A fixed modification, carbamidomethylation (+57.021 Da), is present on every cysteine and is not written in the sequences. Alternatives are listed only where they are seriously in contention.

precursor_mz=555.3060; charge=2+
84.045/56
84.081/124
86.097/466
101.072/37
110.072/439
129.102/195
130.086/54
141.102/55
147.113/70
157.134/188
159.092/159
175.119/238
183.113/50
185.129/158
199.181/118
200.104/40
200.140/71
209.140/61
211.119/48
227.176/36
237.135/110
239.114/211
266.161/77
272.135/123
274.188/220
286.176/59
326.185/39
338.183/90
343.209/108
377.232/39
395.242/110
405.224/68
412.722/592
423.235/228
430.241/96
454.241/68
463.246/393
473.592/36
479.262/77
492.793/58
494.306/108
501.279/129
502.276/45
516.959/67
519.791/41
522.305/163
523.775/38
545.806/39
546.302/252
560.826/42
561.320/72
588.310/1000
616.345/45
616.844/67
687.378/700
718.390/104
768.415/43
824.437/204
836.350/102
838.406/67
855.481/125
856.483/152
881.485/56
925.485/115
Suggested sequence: ALTHVSASPAR
Confidence in the match: confident
Precursor mass error: -1.3 ppm; Explained intensity: 70%; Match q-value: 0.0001; Protein: Ribonuclease 3 (rnc, A0ABX6ELA9); Protein positions: 29-39; Neutral mass: 1108.597 Da
Fragment matches:
84.045/56 = unassigned
84.081/124 = unassigned
86.097/466 = L/I immonium
101.072/37 = unassigned
110.072/439 = H immonium
129.102/195 = unassigned
130.086/54 = unassigned
141.102/55 = unassigned
147.113/70 = unassigned
157.134/188 = a2
159.092/159 = unassigned
175.119/238 = y1
183.113/50 = unassigned
185.129/158 = b2
199.181/118 = unassigned
200.104/40 = unassigned
200.140/71 = unassigned
209.140/61 = HV-CO internal
211.119/48 = TH-CO internal
227.176/36 = unassigned
237.135/110 = HV internal
239.114/211 = TH internal
266.161/77 = unassigned
272.135/123 = unassigned
274.188/220 = unassigned
286.176/59 = b3
326.185/39 = y3-NH3
338.183/90 = THV internal
343.209/108 = y3
377.232/39 = unassigned
395.242/110 = a4
405.224/68 = b4-H2O
412.722/592 = y8++
423.235/228 = b4
430.241/96 = y4
454.241/68 = y9-H2O++
463.246/393 = y9++
473.592/36 = unassigned
479.262/77 = unassigned
492.793/58 = unassigned
494.306/108 = a5
501.279/129 = y5
502.276/45 = unassigned
516.959/67 = unassigned
519.791/41 = y10++
522.305/163 = b5
523.775/38 = unassigned
545.806/39 = unassigned
546.302/252 = precursor-H2O++
560.826/42 = unassigned
561.320/72 = unassigned
588.310/1000 = y6
616.345/45 = unassigned
616.844/67 = unassigned
687.378/700 = y7
718.390/104 = unassigned
768.415/43 = unassigned
824.437/204 = y8
836.350/102 = unassigned
838.406/67 = unassigned
855.481/125 = unassigned
856.483/152 = unassigned
881.485/56 = unassigned
925.485/115 = y9

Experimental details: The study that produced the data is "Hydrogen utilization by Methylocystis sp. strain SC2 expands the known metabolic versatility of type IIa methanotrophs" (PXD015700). Organism: Methylocystis hydrogenophila. The sample: strain: SC2; material: cells. The protein sample was treated with trypsin for digestion. Acquisition was done on Q Exactive.